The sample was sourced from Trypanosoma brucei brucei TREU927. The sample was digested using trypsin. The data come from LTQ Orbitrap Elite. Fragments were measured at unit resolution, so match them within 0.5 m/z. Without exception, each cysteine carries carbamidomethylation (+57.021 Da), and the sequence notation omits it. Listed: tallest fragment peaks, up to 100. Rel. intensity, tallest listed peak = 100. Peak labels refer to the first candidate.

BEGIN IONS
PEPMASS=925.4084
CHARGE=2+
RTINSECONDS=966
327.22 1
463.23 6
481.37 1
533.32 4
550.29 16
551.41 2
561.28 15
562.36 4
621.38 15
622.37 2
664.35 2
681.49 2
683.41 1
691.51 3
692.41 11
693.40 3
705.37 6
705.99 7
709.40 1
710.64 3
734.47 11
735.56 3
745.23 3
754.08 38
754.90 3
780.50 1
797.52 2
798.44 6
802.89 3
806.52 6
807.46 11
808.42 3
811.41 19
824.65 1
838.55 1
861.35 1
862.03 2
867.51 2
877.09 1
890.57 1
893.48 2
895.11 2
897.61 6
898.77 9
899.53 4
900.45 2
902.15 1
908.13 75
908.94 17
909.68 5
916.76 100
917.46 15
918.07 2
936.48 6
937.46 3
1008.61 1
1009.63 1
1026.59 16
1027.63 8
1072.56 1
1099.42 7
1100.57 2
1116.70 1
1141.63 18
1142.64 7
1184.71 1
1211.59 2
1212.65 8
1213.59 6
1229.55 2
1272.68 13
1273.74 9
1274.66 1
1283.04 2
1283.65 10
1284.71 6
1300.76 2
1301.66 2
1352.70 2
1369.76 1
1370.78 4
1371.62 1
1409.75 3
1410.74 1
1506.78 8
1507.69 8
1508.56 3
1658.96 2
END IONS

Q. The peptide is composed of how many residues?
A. It contains 16 residues.

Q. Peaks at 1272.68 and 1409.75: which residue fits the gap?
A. With a residue mass of 137.06, histidine (H) matches the gap of 137.07.

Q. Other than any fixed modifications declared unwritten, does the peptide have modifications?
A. No, none to report.

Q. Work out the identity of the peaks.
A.
mz,ion
327.22,b3-NH3
463.23,y4
533.32,y5-NH3
550.29,y5 or a5
561.28,b5-NH3
562.36,b5-NH3 M+1
621.38,y6
622.37,y6 M+1
691.51,b6-H2O
692.41,b6-NH3
693.40,b6-NH3 M+1
705.37,y12^2
709.40,b6
734.47,y7
735.56,y7 M+1
754.08,y13^2
806.52,b7-H2O
807.46,b7-NH3
808.42,b7-NH3 M+1
897.61,y8
916.76,parent-H2O^2
936.48,b8-NH3
937.46,b8-NH3 M+1
1008.61,y9-H2O
1026.59,y9
1027.63,y9 M+1
1099.42,b9-NH3
1100.57,b9-NH3 M+1
1141.63,y10
1142.64,y10 M+1
1211.59,b10-H2O
1212.65,b10-NH3
1213.59,b10-NH3 M+1
1272.68,y11
1273.74,y11 M+1
1283.65,b11-NH3
1284.71,b11-NH3 M+1
1300.76,b11
1301.66,b11 M+1
1370.78,b12-NH3
1371.62,b12-NH3 M+1
1409.75,y12
1410.74,y12 M+1
1506.78,y13
1507.69,y13 M+1

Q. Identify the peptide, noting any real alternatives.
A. QTNPHMDEYLASSNSR
Probability correct: 99%

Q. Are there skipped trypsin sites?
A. No missed cleavages.

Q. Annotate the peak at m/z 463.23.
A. The ion at m/z 463.23 is y4, corresponding to the last 4 residues (SNSR), charge 1+.